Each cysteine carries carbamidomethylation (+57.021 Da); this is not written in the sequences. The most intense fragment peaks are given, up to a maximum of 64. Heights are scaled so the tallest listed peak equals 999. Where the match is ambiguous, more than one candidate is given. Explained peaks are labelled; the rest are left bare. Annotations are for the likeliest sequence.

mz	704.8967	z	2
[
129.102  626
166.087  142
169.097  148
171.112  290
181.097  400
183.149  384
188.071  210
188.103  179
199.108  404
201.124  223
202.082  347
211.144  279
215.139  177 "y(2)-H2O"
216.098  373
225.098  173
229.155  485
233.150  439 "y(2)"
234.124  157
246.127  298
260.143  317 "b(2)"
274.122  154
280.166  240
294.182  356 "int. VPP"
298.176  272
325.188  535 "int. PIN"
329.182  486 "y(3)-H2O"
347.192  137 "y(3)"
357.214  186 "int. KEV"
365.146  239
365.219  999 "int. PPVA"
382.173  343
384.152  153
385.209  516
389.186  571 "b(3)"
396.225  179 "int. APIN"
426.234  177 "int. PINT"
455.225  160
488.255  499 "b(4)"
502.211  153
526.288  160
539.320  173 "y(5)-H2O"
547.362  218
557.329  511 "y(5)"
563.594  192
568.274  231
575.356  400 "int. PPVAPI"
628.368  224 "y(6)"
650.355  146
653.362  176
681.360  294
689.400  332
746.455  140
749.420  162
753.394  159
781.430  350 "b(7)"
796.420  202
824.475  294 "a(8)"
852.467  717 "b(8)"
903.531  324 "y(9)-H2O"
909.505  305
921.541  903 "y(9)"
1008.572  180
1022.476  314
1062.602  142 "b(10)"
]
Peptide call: MKEVPPVAPINTL
Posterior probability: 0.99
Calculated monoisotopic mass: 1407.7796 Da
Mass error: -0.5 ppm
Share of listed intensity explained: 46%
Cleavages seen: 7 of 12
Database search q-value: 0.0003
From protein: CCHC-type domain-containing protein (egc-2, Q18244)
Residues: 313-325
Precursor neutral mass: 1407.779 Da
Residues the ladder does not order: M1-K2, P5-V7, P9-I10, T12-L13

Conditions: The sample analysed here came from Caenorhabditis elegans. Sample details: strain: syp-4::ha(ie29); gfp::cosa-1(meIs8); genotype: HA-tagged SYP-4, GFP-tagged COSA-1; material: meiotic nuclei from germline; time: young adult (48 hours after L1); medium: peptone-enriched nematode growth medium with E. coli OP50; treatment: bait: anti-HA antibody (SYP-4::HA); extract: anti-HA immunoprecipitation, in-gel digestion. The protease here was chymotrypsin.